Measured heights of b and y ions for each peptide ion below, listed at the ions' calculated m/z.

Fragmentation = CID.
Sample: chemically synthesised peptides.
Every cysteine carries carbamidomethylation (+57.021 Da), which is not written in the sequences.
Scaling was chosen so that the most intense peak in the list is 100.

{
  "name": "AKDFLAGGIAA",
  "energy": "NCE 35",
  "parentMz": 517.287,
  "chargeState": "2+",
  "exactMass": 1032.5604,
  "peaks": [[161.092,10,"y2+"],[200.139,6,"b2+"],[274.176,2,"y3+"],[315.166,2,"b3+"],[331.198,4,"y4+"],[380.703,1,"b8++"],[388.219,23,"y5+"],[437.245,15,"b9++"],[459.256,100,"y6+"],[462.235,10,"b4+"],[472.764,50,"b10++"],[481.769,8,"y10++"],[572.340,10,"y7+"],[575.319,48,"b5+"],[646.356,60,"b6+"],[703.377,10,"b7+"],[719.409,3,"y8+"],[760.399,8,"b8+"],[834.436,9,"y9+"],[873.483,70,"b9+"],[944.520,11,"b10+"]]
}

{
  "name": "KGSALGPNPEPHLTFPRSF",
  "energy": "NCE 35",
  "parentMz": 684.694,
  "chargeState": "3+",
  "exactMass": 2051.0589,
  "peaks": [[344.193,1,"b4+"],[411.727,2,"b9++"],[457.277,7,"b5+"],[476.248,2,"b10++"],[502.769,10,"y8++"],[506.272,12,"y4+"],[514.298,4,"b6+"],[524.775,1,"b11++"],[551.296,100,"y9++"],[593.304,26,"b12++"],[611.351,5,"b7+"],[615.817,2,"y10++"],[649.846,21,"b13++"],[653.341,14,"y5+"],[664.343,15,"y11++"],[700.370,5,"b14++"],[721.365,1,"y12++"],[725.394,21,"b8+"],[754.388,48,"y6+"],[769.891,13,"y13++"],[773.904,1,"b15++"],[798.402,25,"y14++"],[854.944,10,"y15++"],[867.472,36,"y7+"],[890.462,3,"y16++"],[933.979,8,"y17++"],[943.997,3,"b18++"],[951.489,88,"b10+"],[962.489,27,"y18++"],[1004.531,5,"y8+"],[1101.584,20,"y9+"],[1185.601,2,"b12+"],[1327.679,2,"y11+"]]
}

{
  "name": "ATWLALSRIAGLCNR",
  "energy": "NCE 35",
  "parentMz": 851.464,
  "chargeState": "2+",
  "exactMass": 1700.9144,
  "peaks": [[289.162,12,"y2+"],[359.171,12,"b3+"],[402.213,20,"y7++"],[449.193,16,"y3+"],[472.255,16,"b4+"],[480.264,8,"y8++"],[523.780,8,"y9++"],[542.319,8,"b10++"],[543.293,20,"b5+"],[562.277,12,"y4+"],[580.322,8,"y10++"],[615.840,12,"y11++"],[619.298,84,"y5+"],[627.372,4,"b12++"],[656.377,12,"b6+"],[672.382,20,"y12++"],[690.335,80,"y6+"],[707.387,8,"b13++"],[743.409,16,"b7+"],[764.409,8,"b14++"],[765.422,20,"y13++"],[803.419,100,"y7+"],[815.946,12,"y14++"],[899.510,60,"b8+"],[959.520,8,"y8+"],[1012.594,44,"b9+"],[1046.552,8,"y9+"],[1083.631,76,"b10+"],[1140.652,24,"b11+"],[1230.674,8,"y11+"],[1253.736,44,"b12+"],[1413.767,24,"b13+"],[1527.810,44,"b14+"],[1529.837,8,"y13+"]]
}

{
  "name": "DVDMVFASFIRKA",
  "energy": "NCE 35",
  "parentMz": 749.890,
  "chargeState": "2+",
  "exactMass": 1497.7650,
  "peaks": [[215.103,2,"b2+"],[330.130,31,"b3+"],[361.221,2,"y6++"],[374.251,12,"y3+"],[396.740,5,"y7++"],[461.170,23,"b4+"],[470.274,7,"y8++"],[487.335,10,"y4+"],[519.808,10,"y9++"],[560.238,16,"b5+"],[585.329,37,"y10++"],[634.404,25,"y5+"],[641.318,14,"b11++"],[642.842,21,"y11++"],[692.376,43,"y12++"],[705.366,12,"b12++"],[707.307,28,"b6+"],[721.436,63,"y6+"],[778.344,11,"b7+"],[792.473,40,"y7+"],[865.376,9,"b8+"],[939.541,100,"y8+"],[1012.444,7,"b9+"],[1038.609,23,"y9+"],[1125.529,7,"b10+"],[1169.650,3,"y10+"],[1281.630,7,"b11+"],[1284.677,5,"y11+"]]
}

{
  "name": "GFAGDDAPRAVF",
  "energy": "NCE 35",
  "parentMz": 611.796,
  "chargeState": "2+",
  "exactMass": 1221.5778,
  "peaks": [[205.097,3,"b2+"],[265.155,2,"y2+"],[276.134,4,"b3+"],[333.156,2,"b4+"],[448.183,5,"b5+"],[479.723,16,"b10++"],[492.293,2,"y4+"],[509.751,18,"y10++"],[529.257,100,"b11++"],[563.210,7,"b6+"],[589.346,37,"y5+"],[634.247,14,"b7+"],[660.383,13,"y6+"],[775.410,11,"y7+"],[887.401,3,"b9+"],[890.437,5,"y8+"],[947.458,16,"y9+"],[958.438,9,"b10+"],[1018.495,7,"y10+"],[1057.506,15,"b11+"]]
}

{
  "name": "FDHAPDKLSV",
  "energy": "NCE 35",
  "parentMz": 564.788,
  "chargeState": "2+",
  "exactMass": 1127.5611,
  "peaks": [[205.118,12,"y2+"],[318.202,3,"y3+"],[342.143,1,"b6++"],[400.162,22,"b3+"],[406.190,3,"b7++"],[433.740,69,"y8++"],[446.297,4,"y4+"],[462.732,29,"b8++"],[471.199,51,"b4+"],[491.254,4,"y9++"],[506.248,100,"b9++"],[658.377,62,"y6+"],[683.278,4,"b6+"],[729.414,24,"y7+"],[811.373,12,"b7+"],[866.473,1,"y8+"],[924.457,15,"b8+"],[1011.489,1,"b9+"]]
}

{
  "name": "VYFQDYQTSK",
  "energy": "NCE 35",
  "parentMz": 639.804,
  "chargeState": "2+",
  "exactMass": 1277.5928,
  "peaks": [[234.145,3,"y2+"],[263.139,28,"b2+"],[335.193,12,"y3+"],[410.207,9,"b3+"],[463.251,9,"y4+"],[508.738,72,"y8++"],[538.266,7,"b4+"],[590.269,20,"y9++"],[626.314,14,"y5+"],[653.293,6,"b5+"],[741.341,35,"y6+"],[816.356,5,"b6+"],[869.400,36,"y7+"],[944.415,7,"b7+"],[1016.468,100,"y8+"],[1045.463,4,"b8+"],[1132.495,4,"b9+"],[1179.532,3,"y9+"]]
}

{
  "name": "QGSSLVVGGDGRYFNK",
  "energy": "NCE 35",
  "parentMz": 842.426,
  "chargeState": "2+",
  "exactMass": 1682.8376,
  "peaks": [[261.156,3,"y2+"],[273.119,1,"b3+"],[360.151,1,"b4+"],[408.224,7,"y3+"],[473.235,3,"b5+"],[478.733,1,"y8++"],[507.244,6,"y9++"],[556.778,12,"y10++"],[557.286,3,"b12++"],[571.287,8,"y4+"],[572.304,6,"b6+"],[606.312,8,"y11++"],[638.818,6,"b13++"],[662.854,9,"y12++"],[671.372,9,"b7+"],[706.370,7,"y13++"],[712.352,9,"b14++"],[727.389,7,"y5+"],[728.394,5,"b8+"],[749.886,5,"y14++"],[769.373,30,"b15++"],[778.397,29,"y15++"],[784.410,66,"y6+"],[785.415,24,"b9+"],[899.437,8,"y7+"],[900.442,15,"b10+"],[956.458,23,"y8+"],[957.464,7,"b11+"],[1013.480,100,"y9+"],[1112.548,73,"y10+"],[1113.565,33,"b12+"],[1211.617,30,"y11+"],[1276.628,7,"b13+"],[1324.701,7,"y12+"],[1423.696,5,"b14+"],[1537.739,6,"b15+"]]
}

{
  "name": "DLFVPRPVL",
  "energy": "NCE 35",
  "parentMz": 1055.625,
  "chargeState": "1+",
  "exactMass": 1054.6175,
  "peaks": [[581.377,14,"y5+"],[680.445,3,"y6+"],[827.514,2,"y7+"],[940.598,100,"y8+"]]
}

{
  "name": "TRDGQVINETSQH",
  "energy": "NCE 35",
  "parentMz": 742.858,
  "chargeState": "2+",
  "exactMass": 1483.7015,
  "peaks": [[258.156,6,"b2+"],[284.135,6,"y2+"],[371.167,8,"y3+"],[373.183,22,"b3+"],[414.696,6,"y7++"],[472.215,19,"y4+"],[507.254,6,"b9++"],[528.259,6,"y9++"],[556.770,36,"y10++"],[558.263,53,"b5+"],[601.258,14,"y5+"],[614.284,11,"y11++"],[657.331,42,"b6+"],[665.323,14,"b12++"],[692.334,8,"y12++"],[715.301,47,"y6+"],[770.416,58,"b7+"],[828.385,25,"y7+"],[884.458,25,"b8+"],[927.453,11,"y8+"],[1013.501,47,"b9+"],[1112.533,36,"y10+"],[1114.549,28,"b10+"],[1201.581,22,"b11+"],[1227.560,11,"y11+"],[1329.639,100,"b12+"]]
}

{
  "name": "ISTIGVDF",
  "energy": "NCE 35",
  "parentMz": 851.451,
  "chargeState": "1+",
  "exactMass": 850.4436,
  "peaks": [[281.113,6,"y2+"],[302.171,2,"b3+"],[380.182,1,"y3+"],[415.255,15,"b4+"],[437.203,10,"y4+"],[472.277,11,"b5+"],[550.287,33,"y5+"],[571.345,65,"b6+"],[651.335,48,"y6+"],[686.372,100,"b7+"],[738.367,7,"y7+"]]
}

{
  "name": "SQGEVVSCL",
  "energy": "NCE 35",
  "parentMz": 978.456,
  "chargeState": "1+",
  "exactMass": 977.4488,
  "peaks": [[292.133,4,"y2+"],[379.165,10,"y3+"],[402.162,5,"b4+"],[478.233,25,"y4+"],[501.230,32,"b5+"],[577.301,20,"y5+"],[600.299,91,"b6+"],[687.331,42,"b7+"],[706.344,4,"y6+"],[763.365,44,"y7+"],[847.361,100,"b8+"],[891.424,2,"y8+"]]
}